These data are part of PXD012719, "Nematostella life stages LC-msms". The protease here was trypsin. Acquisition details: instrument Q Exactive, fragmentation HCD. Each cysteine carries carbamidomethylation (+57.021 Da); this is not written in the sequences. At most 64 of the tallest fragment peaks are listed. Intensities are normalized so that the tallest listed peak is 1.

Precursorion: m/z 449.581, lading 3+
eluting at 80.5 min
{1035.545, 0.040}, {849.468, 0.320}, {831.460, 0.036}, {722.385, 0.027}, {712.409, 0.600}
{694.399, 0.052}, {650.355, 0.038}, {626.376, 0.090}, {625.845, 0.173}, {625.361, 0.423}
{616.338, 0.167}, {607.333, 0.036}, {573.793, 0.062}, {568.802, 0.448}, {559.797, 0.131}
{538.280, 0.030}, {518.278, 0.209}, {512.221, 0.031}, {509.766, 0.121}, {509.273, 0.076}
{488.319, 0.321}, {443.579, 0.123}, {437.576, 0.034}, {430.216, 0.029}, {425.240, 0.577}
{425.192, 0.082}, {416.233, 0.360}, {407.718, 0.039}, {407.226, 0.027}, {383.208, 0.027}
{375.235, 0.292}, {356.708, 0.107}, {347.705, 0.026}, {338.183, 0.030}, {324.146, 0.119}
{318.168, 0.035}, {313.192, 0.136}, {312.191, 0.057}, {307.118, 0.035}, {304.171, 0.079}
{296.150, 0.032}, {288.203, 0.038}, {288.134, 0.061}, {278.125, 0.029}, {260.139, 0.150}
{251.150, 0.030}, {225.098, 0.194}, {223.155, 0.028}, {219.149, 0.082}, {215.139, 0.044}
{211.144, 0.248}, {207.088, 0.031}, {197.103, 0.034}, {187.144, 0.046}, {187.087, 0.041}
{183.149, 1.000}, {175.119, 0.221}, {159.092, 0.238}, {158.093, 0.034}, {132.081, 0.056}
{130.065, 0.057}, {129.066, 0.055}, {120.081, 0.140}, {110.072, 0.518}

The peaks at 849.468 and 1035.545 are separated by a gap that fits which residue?
Gap: 186.077 | Match: tryptophan (W) | Residue mass: 186.079

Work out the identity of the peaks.
| m/z | ion |
|---|---|
| 110.07 | imm. H |
| 158.09 | y1-NH3 |
| 159.09 | imm. W |
| 175.12 | y1 |
| 183.15 | a2 |
| 187.14 | LT-CO internal |
| 197.10 | HS-CO internal |
| 207.09 | HS-H2O internal |
| 211.14 | b2 |
| 215.14 | LT internal |
| 223.16 | HI-CO internal |
| 225.10 | HS internal |
| 251.15 | HI internal |
| 260.14 | TW-CO internal |
| 288.13 | TW internal |
| 288.20 | y2 |
| 296.15 | WH-CO internal |
| 312.19 | b3 |
| 313.19 | y5^2 |
| 318.17 | b5^2 |
| 324.15 | WH internal |
| 338.18 | SHI internal |
| 347.71 | y6-H2O^2 |
| 356.71 | y6^2 |
| 375.24 | y3 |
| 416.23 | y7-H2O^2 |
| 425.19 | TWH internal |
| 425.24 | y7^2 |
| 430.22 | b7^2 |
| 443.58 | precursor-H2O^3 |
| 488.32 | y4 |
| 509.27 | y8-H2O^2 |
| 509.77 | y8-NH3^2 |
| 512.22 | TWHS internal |
| 518.28 | y8^2 |
| 538.28 | LTWH internal |
| 559.80 | y9-H2O^2 |
| 568.80 | y9^2 |
| 616.34 | y10-H2O^2 |
| 694.40 | y6-H2O |
| 712.41 | y6 |
| 831.46 | y7-H2O |
| 849.47 | y7 |
| 1035.55 | y8 |

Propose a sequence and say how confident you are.
PLTWHSHISLR, probability 99%

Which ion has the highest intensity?
The annotation at m/z 183.149 is a2, which stands for the first 2 residues (PL), charge 1+, minus CO.

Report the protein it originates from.
Uncharacterized protein (NEMVEDRAFT_v1g247592, A7SV43), residues 1104 to 1114; the same sequence is also encoded elsewhere (other genes: 1).

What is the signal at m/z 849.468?
m/z 849.468 = y7; the last 7 residues (HSHISLR), charge 1+.